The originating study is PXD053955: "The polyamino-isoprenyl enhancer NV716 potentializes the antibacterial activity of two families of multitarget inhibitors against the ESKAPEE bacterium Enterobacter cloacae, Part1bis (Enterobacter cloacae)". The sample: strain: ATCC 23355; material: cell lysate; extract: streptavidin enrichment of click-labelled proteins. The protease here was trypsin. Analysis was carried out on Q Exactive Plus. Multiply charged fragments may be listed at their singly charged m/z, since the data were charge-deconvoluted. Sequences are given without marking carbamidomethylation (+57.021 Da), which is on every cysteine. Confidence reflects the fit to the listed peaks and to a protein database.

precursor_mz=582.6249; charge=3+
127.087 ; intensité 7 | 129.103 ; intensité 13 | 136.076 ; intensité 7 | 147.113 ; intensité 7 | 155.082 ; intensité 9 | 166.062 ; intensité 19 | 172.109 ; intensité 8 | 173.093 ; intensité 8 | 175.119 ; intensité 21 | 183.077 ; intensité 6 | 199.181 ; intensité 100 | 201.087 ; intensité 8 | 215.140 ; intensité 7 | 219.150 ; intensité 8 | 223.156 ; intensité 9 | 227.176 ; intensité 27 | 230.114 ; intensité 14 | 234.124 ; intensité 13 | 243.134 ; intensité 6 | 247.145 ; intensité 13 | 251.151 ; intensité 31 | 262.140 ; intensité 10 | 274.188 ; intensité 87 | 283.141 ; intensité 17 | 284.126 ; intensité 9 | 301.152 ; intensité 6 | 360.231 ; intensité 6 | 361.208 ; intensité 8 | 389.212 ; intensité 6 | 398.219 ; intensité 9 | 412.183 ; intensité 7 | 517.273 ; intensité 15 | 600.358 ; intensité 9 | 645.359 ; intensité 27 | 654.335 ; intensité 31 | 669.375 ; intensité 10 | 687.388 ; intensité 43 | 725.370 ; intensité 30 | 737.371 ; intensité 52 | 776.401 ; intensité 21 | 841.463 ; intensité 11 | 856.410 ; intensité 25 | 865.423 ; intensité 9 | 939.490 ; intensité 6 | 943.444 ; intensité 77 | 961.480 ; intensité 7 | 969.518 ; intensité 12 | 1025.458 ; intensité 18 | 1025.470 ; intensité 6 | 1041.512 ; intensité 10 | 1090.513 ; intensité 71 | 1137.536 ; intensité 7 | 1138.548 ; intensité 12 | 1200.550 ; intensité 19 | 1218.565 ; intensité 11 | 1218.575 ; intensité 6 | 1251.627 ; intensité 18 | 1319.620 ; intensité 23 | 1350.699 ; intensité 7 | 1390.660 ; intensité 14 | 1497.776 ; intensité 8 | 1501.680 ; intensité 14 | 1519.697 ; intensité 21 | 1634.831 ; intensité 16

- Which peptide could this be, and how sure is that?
  LIEATQFSMAHQDVR (99%)

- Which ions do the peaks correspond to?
  155.082 = AT-H2O internal | 173.093 = AT internal | 175.119 = y1+ | 183.077 = EA-H2O internal | 199.181 = a2+ | 201.087 = EA internal | 215.140 = IE-CO internal | 227.176 = b2+ | 230.114 = TQ internal | 243.134 = IE internal | 274.188 = y2+ | 283.141 = ATQ-H2O internal | 301.152 = ATQ internal | 389.212 = y3+ | 517.273 = y4+ | 654.335 = y5+ | 725.370 = y6+ | 856.410 = y7+ | 943.444 = y8+ | 1090.513 = y9+ | 1200.550 = y10-H2O+ | 1218.565 = y10+ | 1319.620 = y11+ | 1390.660 = y12+ | 1501.680 = y13-H2O+ | 1519.697 = y13+

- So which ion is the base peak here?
  The ion observed at m/z 199.181 is a2+. It represents the first 2 residues (LI), charge 1+, minus CO.

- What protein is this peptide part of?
  Beta sliding clamp (TUM16652_31070, A0ABD0BTE7), residues 138 to 152 (shared; other genes: 2).

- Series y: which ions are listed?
  y1, y2, y3, y4, y5, y6, y7, y8, y9, y10, y11, y12 and y13.

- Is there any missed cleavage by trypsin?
  No site was missed.